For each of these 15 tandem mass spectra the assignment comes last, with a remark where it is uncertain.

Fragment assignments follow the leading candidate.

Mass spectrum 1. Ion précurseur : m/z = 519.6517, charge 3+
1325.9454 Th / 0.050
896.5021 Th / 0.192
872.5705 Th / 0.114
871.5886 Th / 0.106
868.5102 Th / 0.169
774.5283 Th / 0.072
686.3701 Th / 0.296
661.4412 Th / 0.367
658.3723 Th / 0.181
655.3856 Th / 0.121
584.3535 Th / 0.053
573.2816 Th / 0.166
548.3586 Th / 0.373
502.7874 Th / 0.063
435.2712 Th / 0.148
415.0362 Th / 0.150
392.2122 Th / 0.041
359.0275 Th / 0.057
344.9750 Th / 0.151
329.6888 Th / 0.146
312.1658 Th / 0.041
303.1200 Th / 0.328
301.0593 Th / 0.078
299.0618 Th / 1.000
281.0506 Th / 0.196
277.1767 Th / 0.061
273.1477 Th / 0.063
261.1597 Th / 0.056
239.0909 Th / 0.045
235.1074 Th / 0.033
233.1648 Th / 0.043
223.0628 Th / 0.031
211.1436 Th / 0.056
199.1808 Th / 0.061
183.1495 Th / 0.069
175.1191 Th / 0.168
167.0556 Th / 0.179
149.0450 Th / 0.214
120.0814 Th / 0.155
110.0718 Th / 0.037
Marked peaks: {"120.08": "Imm-F", "175.12": "y1", "392.21": "b6(2+)", "435.27": "y3", "548.36": "y4", "573.28": "b4", "658.37": "a5", "661.44": "y5", "686.37": "b5", "774.53": "y6", "868.51": "a7", "871.59": "y7", "896.50": "b7"}
Ranked matches:
* LR(me)EC(cam)LPLIIFLR - 50%
* LRE(me)C(cam)LPLIIFLR - 40%
The site of the modification is ambiguous.
Protein's organism: Homo sapiens

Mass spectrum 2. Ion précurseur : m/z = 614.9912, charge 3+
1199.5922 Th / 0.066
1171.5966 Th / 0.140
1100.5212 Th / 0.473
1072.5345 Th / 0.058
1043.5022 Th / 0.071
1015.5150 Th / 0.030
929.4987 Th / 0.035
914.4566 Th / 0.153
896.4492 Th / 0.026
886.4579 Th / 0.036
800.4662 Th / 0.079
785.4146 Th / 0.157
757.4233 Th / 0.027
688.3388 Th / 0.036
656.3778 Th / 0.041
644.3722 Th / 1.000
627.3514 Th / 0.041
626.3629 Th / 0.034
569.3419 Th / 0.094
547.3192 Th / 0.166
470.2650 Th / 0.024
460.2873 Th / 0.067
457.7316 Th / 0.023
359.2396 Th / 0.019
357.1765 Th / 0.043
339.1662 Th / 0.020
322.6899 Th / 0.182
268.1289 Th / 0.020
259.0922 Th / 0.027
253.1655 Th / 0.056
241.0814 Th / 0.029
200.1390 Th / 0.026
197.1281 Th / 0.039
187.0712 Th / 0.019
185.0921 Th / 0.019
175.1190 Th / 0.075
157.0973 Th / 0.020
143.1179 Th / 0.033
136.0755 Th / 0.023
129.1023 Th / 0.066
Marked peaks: {"129.10": "int(GV-28)", "157.10": "int(GV)", "175.12": "y1", "185.09": "int(PS)", "187.07": "int(EG)", "197.13": "int(VP)", "241.08": "int(EE-18)", "253.17": "b2-17", "259.09": "int(EE)", "322.69": "y6(2+)", "357.18": "int(PSTA)", "359.24": "y3", "457.73": "b7(2+)", "460.29": "y4", "547.32": "y5", "569.34": "b4", "626.36": "y6-18", "627.35": "y6-17", "644.37": "y6", "656.38": "b5", "757.42": "a6", "785.41": "b6", "800.47": "y8", "886.46": "a7", "896.45": "b7-18", "914.46": "b7", "929.50": "y9", "1043.50": "b8", "1100.52": "b9", "1171.60": "a10", "1199.59": "b10"}
Ranked matches:
* IRLE(cam)SEEEGVPSTAIR - 50%
* (cam)-IRLESEEEGVPSTAIR - 15%
The site of the modification is ambiguous.

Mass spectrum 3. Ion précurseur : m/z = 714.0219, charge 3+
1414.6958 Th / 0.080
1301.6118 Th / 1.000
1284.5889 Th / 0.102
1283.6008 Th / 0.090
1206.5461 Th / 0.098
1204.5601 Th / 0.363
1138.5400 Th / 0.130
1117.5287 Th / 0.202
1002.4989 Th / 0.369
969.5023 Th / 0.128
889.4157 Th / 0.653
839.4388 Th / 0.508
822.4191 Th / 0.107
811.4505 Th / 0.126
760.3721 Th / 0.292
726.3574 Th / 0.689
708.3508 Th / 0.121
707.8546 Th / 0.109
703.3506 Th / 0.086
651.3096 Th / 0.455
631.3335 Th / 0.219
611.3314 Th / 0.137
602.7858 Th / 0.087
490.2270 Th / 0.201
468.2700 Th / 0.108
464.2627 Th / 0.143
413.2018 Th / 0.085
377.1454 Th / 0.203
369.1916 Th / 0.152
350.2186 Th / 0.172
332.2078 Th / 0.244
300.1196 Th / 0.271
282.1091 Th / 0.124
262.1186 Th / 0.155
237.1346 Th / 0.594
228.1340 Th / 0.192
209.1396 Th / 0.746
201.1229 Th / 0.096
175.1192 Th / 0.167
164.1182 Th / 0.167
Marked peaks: nothing assigned
Ranked matches: no reliable match

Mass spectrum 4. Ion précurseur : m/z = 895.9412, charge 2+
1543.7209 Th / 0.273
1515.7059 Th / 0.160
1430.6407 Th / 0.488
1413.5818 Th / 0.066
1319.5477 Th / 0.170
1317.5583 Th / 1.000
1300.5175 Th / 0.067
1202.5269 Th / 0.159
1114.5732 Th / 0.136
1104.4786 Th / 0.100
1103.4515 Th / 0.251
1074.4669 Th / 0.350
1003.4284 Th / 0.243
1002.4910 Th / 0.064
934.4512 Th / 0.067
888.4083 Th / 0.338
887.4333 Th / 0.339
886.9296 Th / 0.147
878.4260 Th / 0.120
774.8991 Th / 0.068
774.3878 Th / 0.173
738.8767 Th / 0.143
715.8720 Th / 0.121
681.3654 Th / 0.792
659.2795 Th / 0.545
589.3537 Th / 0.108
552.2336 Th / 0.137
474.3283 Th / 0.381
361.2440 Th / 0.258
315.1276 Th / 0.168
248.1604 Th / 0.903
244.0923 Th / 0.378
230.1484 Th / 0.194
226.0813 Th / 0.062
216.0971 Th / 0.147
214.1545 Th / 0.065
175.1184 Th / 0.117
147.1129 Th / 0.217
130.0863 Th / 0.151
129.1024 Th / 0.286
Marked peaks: {"129.10": "y1-18", "130.09": "y1-17", "147.11": "y1", "216.10": "a2", "226.08": "b2-18", "230.15": "y2-18", "244.09": "b2", "248.16": "y2", "315.13": "b3", "361.24": "y3", "474.33": "y4", "552.23": "b10(2+)", "589.35": "y5", "659.28": "b12(2+)", "681.37": "y12(2+)", "738.88": "y13(2+)", "886.93": "prec-18(2+)", "887.43": "prec-17(2+)", "1103.45": "b10", "1202.53": "b11", "1300.52": "b12-17", "1317.56": "b12", "1430.64": "b13", "1543.72": "b14"}
Ranked matches:
* NEAN(deam)GRETTEVDLLTK - 95%
Share of listed intensity explained: 76% | Bonds covered: 9 of 15 | Protein's organism: Homo sapiens

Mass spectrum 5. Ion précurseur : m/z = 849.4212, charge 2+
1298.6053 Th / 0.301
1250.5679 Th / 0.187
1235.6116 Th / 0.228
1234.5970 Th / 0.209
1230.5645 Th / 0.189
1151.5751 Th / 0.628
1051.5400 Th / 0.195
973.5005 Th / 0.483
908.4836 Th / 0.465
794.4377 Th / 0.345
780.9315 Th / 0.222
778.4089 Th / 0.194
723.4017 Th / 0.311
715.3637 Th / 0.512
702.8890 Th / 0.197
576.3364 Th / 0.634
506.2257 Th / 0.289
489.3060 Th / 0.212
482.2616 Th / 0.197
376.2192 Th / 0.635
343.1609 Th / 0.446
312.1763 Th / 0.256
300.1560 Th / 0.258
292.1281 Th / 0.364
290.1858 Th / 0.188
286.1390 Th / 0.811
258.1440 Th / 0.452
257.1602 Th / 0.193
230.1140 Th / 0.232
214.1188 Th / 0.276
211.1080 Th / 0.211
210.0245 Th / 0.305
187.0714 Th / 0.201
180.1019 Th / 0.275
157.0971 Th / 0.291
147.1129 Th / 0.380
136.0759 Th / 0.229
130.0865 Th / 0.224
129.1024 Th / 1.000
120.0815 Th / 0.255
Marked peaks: {"120.08": "Imm-F", "129.10": "a2", "130.09": "y1-17", "147.11": "y1", "157.10": "b2", "187.07": "int(GE)", "230.11": "int(TQ)", "257.16": "y2-18", "258.14": "a3", "286.14": "b3", "300.16": "int(GEL)", "376.22": "y3", "482.26": "b5-64", "489.31": "y4", "576.34": "y5", "723.40": "y6", "794.44": "y7", "908.48": "y8", "1151.58": "y10", "1298.61": "y11"}
Ranked matches:
* VGELM(ox)DQNAFSLTQK selected as M+1 - 99%
Share of listed intensity explained: 60% | Bonds covered: 11 of 14 | Protein's organism: Homo sapiens

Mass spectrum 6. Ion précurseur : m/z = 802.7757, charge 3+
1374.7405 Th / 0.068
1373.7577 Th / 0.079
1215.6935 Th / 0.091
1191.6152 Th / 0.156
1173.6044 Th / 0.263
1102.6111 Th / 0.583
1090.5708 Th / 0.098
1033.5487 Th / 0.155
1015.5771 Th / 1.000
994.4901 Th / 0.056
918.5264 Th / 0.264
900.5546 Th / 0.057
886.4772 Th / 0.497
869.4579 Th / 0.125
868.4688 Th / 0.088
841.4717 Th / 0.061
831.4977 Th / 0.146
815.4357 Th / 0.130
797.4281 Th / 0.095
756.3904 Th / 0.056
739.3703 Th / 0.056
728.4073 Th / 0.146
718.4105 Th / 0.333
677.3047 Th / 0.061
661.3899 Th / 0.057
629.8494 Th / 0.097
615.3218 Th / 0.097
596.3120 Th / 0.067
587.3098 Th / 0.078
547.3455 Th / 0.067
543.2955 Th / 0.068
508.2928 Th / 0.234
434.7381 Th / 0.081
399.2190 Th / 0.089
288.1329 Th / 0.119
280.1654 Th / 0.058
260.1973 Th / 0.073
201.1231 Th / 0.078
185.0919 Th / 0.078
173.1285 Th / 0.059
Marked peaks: {"173.13": "int(LS-28)", "185.09": "int(SP)", "201.12": "int(LS)", "260.20": "y2", "399.22": "b7-18(2+)", "434.74": "b8-18(2+)", "508.29": "y10(2+)", "543.30": "y11-17(2+)", "547.35": "y5", "587.31": "b11-18(2+)", "596.31": "b11(2+)", "615.32": "b5", "661.39": "y6", "718.41": "y7", "728.41": "b6", "797.43": "b7-18", "815.44": "b7", "831.50": "y8", "868.47": "b8-18", "869.46": "b8-17", "886.48": "b8", "918.53": "y9", "1015.58": "y10", "1033.55": "b9", "1090.57": "b10", "1102.61": "y11", "1173.60": "b11-18", "1191.62": "b11", "1215.69": "y12", "1373.76": "y14"}
Ranked matches:
* (cam)-KPAFNLSAFGTLSPSLGNSSILK - 70%

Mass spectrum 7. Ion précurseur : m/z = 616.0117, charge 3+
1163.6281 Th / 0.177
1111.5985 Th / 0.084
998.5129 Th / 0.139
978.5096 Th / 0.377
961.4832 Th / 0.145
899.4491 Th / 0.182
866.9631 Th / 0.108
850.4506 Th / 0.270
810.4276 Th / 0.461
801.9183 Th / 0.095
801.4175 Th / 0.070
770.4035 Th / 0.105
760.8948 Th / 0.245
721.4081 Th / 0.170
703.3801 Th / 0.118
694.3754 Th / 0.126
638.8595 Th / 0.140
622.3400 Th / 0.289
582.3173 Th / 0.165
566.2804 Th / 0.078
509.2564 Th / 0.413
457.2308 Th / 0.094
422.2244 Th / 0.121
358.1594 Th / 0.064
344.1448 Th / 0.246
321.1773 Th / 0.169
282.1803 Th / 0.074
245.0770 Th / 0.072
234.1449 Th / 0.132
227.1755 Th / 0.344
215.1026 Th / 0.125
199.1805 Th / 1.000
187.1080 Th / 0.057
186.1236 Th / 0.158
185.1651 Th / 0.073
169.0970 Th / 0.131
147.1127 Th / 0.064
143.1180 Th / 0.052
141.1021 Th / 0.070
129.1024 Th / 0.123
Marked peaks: {"129.10": "y1-18", "147.11": "y1", "187.11": "int(VD-28)", "199.18": "a2", "215.10": "int(VD)", "227.18": "b2", "234.14": "y2", "245.08": "int(DE)", "321.18": "y3", "344.14": "int(VDE)", "358.16": "int(DEL)", "422.22": "y4", "457.23": "int(IVDE)", "509.26": "y5", "582.32": "y10(2+)", "622.34": "y6", "638.86": "y11(2+)", "694.38": "y12-18(2+)", "703.38": "y12(2+)", "721.41": "y7", "760.89": "y13(2+)", "801.42": "y14-18(2+)", "801.92": "y14-17(2+)", "810.43": "y14(2+)", "850.45": "y8", "866.96": "y15(2+)", "961.48": "y9-17", "978.51": "y9", "1163.63": "y10"}
Ranked matches:
* IIVDELK(cam)QEVISTSSK - 75%

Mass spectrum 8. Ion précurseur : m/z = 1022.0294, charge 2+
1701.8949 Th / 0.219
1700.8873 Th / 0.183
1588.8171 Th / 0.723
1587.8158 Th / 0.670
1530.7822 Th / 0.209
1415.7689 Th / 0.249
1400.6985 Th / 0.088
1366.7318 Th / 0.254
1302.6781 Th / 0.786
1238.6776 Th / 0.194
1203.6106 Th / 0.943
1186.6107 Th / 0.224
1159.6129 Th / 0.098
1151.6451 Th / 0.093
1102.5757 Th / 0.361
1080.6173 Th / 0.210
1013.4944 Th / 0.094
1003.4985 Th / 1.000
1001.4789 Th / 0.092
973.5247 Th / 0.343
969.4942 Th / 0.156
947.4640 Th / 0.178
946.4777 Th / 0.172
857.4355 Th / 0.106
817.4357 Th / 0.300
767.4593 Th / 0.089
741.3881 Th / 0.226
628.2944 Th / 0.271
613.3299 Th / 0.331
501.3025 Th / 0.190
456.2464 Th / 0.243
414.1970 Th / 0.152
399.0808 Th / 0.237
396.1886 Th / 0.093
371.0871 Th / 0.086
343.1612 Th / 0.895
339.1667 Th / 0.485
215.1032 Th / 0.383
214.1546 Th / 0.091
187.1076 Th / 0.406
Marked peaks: nothing assigned
Ranked matches: none found

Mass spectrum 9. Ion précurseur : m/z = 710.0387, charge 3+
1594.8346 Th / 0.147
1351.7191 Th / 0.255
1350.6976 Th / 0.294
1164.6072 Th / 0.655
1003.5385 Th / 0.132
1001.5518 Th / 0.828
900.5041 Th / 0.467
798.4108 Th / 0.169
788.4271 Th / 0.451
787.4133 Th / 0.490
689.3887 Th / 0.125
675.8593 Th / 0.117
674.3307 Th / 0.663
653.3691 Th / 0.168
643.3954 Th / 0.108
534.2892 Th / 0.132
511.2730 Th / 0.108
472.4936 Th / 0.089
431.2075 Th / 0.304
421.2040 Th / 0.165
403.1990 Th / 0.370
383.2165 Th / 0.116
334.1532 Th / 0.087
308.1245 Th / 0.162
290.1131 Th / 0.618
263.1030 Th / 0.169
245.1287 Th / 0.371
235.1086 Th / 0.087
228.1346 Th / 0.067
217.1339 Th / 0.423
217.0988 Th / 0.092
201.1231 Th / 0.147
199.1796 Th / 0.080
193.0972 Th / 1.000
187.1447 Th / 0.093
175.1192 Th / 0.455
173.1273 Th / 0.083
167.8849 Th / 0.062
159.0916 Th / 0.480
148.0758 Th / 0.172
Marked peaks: {"159.09": "Imm-W", "173.13": "int(SL-28)", "175.12": "y1", "193.10": "a1", "201.12": "int(SL)", "217.13": "int(PF-28)", "245.13": "int(PF)", "290.11": "b2-18", "308.12": "b2", "334.15": "int(FW)", "383.22": "y3", "403.20": "b3-18", "421.20": "b3", "431.21": "int(PFW)", "511.27": "y4", "534.29": "b4", "674.33": "y5", "675.86": "y10(2+)", "787.41": "y6", "900.50": "y7", "1001.55": "y8", "1164.61": "y9", "1350.70": "y10", "1594.83": "y12"}
Ranked matches:
* (cam)-YSLLPFWYTLLYQAHR - 70%

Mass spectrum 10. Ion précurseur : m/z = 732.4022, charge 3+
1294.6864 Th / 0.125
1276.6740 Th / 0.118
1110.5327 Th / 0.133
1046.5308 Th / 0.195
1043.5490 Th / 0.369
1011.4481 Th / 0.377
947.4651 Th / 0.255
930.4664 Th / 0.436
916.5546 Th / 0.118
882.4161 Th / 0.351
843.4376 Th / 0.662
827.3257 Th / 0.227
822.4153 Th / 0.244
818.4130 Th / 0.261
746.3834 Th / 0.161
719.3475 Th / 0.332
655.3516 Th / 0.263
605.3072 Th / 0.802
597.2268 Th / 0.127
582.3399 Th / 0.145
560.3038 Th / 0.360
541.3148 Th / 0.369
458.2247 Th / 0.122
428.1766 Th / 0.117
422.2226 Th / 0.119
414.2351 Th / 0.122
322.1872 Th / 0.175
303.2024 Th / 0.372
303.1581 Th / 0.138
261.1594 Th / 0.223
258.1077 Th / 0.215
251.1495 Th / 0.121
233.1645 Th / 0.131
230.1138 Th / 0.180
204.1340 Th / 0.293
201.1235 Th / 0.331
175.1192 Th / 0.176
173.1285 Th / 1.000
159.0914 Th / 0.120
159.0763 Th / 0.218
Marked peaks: nothing assigned
Ranked matches: unknown

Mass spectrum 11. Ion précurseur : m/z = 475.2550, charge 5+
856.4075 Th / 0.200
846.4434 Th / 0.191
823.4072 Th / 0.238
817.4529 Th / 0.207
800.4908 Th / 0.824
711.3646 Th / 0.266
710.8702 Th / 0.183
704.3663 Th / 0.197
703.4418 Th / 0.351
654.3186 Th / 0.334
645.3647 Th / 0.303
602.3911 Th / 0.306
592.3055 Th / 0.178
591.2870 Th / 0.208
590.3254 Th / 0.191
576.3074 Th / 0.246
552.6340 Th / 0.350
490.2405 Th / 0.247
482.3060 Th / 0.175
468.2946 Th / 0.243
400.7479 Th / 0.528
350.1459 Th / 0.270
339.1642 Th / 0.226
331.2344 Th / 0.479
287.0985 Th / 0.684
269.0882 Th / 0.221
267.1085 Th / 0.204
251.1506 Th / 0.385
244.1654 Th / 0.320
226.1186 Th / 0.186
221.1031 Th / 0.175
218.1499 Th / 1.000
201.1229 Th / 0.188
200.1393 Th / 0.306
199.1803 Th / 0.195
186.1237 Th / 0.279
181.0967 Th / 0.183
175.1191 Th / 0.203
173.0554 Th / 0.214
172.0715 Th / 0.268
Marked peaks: {"172.07": "int(GN)", "173.06": "b2", "200.14": "y2-18", "201.12": "y2-17", "218.15": "y2", "269.09": "b3-18", "287.10": "b3", "331.23": "y3", "400.75": "y8(2+)", "602.39": "y6", "645.36": "y12-17(2+)", "654.32": "b11(2+)", "703.44": "y7", "800.49": "y8"}
Ranked matches:
* DGNVLLH(cam)EMQIQHPTASLIAK - 15%
* DGNVLLHEMQIQH(cam)PTASLIAK - 10%
* DGNVLLHEM(cam)QIQHPTASLIAK - 5%
The site of the modification is ambiguous.

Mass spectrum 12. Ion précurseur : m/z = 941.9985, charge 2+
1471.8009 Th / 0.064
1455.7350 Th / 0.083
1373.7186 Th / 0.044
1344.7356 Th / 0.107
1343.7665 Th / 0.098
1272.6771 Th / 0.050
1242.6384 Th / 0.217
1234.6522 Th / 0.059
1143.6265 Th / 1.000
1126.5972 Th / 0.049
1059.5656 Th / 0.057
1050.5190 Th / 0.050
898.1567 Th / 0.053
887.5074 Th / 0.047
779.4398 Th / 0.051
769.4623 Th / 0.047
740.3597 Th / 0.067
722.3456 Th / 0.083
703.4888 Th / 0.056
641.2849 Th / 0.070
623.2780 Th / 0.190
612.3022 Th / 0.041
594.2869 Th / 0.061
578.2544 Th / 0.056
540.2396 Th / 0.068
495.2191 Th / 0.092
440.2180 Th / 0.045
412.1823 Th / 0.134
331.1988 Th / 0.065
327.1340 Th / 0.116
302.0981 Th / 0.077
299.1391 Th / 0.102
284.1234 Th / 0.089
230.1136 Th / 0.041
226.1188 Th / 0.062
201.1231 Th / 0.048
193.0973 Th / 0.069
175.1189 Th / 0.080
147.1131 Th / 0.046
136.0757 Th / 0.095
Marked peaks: {"175.12": "y1", "201.12": "int(TV)", "226.12": "b2", "230.11": "int(QT)", "284.12": "int(PGE)", "412.18": "b4", "540.24": "b5", "612.30": "int(PGEQTV)", "623.28": "b6-18", "641.28": "b6", "722.35": "b7-18", "740.36": "b7", "1126.60": "y10-17", "1143.63": "y10", "1471.80": "y13"}
Ranked matches:
* (cam)-APGEQTVPALNLQNAFR - 35%

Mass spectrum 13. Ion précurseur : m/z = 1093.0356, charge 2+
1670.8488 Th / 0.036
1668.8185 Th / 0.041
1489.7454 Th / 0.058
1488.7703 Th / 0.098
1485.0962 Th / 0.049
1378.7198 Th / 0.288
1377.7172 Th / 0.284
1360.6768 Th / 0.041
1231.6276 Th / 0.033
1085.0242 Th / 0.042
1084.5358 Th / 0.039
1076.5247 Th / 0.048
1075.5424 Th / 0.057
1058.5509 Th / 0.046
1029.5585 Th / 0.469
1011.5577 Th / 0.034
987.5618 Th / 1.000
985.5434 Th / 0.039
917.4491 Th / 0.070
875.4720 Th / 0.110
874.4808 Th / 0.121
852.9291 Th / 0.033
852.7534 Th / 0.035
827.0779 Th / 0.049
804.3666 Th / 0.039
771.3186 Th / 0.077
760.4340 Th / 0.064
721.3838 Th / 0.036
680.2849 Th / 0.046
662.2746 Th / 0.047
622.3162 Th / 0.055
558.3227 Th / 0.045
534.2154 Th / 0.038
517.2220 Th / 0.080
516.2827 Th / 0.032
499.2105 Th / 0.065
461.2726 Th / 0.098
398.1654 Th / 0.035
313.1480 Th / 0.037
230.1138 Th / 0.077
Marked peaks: {"398.17": "b4-18", "461.27": "y3", "499.21": "b5-18", "517.22": "b5", "662.27": "b6-18", "680.28": "b6", "760.43": "y5", "804.37": "int(PYNKDW)", "875.47": "y6", "985.54": "y7-18", "1084.54": "prec-17(2+)", "1360.68": "y10-17", "1377.72": "y10", "1378.72": "y10 13C", "1488.77": "y11-17", "1668.82": "y12"}
Ranked matches:
* ADTQTYQPYNKDWIK(cam)EK - 30%
* ADTQTYQPYNKDWIKE(cam)K - 10%
The site of the modification is ambiguous.

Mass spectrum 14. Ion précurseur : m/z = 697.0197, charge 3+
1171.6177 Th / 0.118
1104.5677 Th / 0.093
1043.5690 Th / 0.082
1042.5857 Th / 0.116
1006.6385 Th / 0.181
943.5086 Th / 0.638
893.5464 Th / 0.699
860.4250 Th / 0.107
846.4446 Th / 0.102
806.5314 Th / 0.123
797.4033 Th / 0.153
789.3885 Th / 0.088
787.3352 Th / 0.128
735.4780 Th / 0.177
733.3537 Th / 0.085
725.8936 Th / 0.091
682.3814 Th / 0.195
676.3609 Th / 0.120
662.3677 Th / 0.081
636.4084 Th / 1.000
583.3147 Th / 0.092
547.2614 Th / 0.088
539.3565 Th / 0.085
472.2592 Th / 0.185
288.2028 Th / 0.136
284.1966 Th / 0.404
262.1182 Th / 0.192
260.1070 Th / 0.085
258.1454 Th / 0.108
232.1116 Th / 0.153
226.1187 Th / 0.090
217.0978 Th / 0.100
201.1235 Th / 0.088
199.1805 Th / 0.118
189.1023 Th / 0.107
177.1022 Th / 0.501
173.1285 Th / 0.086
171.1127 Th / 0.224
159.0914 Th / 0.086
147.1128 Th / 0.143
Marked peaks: {"147.11": "y1", "177.10": "a1", "262.12": "b2", "472.26": "y8(2+)", "682.38": "int(PEKDLV)", "787.34": "b7-18", "943.51": "y8", "1042.59": "y9", "1171.62": "y10"}
Ranked matches:
* (cam)-FGAQQDTIEVPEKDLVDK - 35%

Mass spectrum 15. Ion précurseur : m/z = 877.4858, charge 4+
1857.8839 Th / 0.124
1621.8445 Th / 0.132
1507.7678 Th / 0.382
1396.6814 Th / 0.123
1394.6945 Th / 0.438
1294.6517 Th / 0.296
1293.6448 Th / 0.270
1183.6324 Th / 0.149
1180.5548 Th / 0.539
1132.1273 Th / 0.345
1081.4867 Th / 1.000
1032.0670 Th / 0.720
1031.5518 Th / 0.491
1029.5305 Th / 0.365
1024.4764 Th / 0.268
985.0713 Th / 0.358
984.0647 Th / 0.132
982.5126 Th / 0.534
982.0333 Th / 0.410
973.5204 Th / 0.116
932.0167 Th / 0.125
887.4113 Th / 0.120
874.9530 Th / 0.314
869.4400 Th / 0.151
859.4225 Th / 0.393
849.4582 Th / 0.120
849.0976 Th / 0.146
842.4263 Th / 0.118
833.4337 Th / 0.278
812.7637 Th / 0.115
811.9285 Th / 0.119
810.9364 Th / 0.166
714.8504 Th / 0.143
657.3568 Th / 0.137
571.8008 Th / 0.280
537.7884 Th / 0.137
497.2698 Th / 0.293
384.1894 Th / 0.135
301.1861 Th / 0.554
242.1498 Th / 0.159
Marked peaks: {"242.15": "int(QI)", "301.19": "y3", "384.19": "int(PTAN)", "497.27": "int(PTANI)", "657.36": "y6", "810.94": "y15(2+)", "874.95": "y16(2+)", "887.41": "y8", "973.52": "y18-17(2+)", "982.03": "y18(2+)", "1024.48": "y9", "1029.53": "b10", "1031.55": "y19(2+)", "1081.49": "y10", "1180.55": "y11", "1293.64": "y12", "1294.65": "y12 13C", "1394.69": "y13", "1507.77": "y14"}
Ranked matches:
* VAPTANIFSQITSLVTLQLLTLVGHDDQLDGPK selected as M+2 - 90%
Share of listed intensity explained: 58% | Bonds covered: 14 of 32 | Protein's organism: Homo sapiens

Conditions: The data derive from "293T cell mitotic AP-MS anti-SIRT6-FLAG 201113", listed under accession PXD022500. This sample is of Homo sapiens origin. The sample: strain: HEK293T; material: cells; treatment: paclitaxel (mitotic arrest); time: mitosis; medium: DMEM with 10% fetal bovine serum; extract: anti-FLAG immunoprecipitation, in-gel digest. Peptides were generated by digestion with trypsin. Fragmentation: HCD; instrument: Q Exactive HF.